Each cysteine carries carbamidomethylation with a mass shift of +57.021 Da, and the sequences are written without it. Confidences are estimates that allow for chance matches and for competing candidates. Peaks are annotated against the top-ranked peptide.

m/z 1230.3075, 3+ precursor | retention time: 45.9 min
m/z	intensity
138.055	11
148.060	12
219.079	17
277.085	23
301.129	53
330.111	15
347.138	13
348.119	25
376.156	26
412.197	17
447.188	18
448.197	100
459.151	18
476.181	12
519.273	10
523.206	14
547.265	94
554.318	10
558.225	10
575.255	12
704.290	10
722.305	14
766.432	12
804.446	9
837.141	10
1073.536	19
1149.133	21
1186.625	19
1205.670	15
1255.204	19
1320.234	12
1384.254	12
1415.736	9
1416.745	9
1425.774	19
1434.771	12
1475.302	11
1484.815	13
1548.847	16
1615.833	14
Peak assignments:
y1: 148.060
AM[+15.9949] internal: 219.079
M[+15.9949]E internal: 277.085
b2: 301.129
QAM[+15.9949] internal: 347.138
M[+15.9949]EV internal: 376.156
AM[+15.9949]EV internal: 447.188
b3: 448.197
QAM[+15.9949]E internal: 476.181
a4: 519.273
y4: 523.206
b4: 547.265
PLTLE internal: 554.318
y6-H2O: 704.290
y6: 722.305
b10: 1073.536
b21²⁺: 1149.133
b11: 1186.625
b22²⁺: 1205.670
b23²⁺: 1255.204
b25²⁺: 1384.254
b13: 1415.736
b13 isotope: 1416.745
b26-H2O²⁺: 1425.774
b26²⁺: 1434.771
b27-H2O²⁺: 1475.302
b15: 1615.833
Peptide call: YHFVPGTTAVLTQTVKPLTLELVEETVQAM[+15.9949]EVE (fairly confident)
Elemental formula: C166H266N38O54S
Theoretical neutral mass: 3687.8957 Da
Bonds covered: 15 of 32
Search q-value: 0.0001
From protein: Proteasome subunit beta type-10 (PSMB10, P40306)
Location: 241-273
Measured neutral mass: 3687.901 Da
Order taken from the database: Y1-H2, P5-V10, T12-Q13, T14-V15, K16-E21, Q28-A29, M30-V32

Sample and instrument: The origin of the sample is Homo sapiens. Recorded for this sample: strain: A431; treatment: BH3-mimetic cocktail (ABT-737 plus S63845); dose: 2.5 µM ABT-737, 0.5 µM S63845. Digestion protease: trypsin. The spectra come from Orbitrap Eclipse, and fragmentation was by HCD.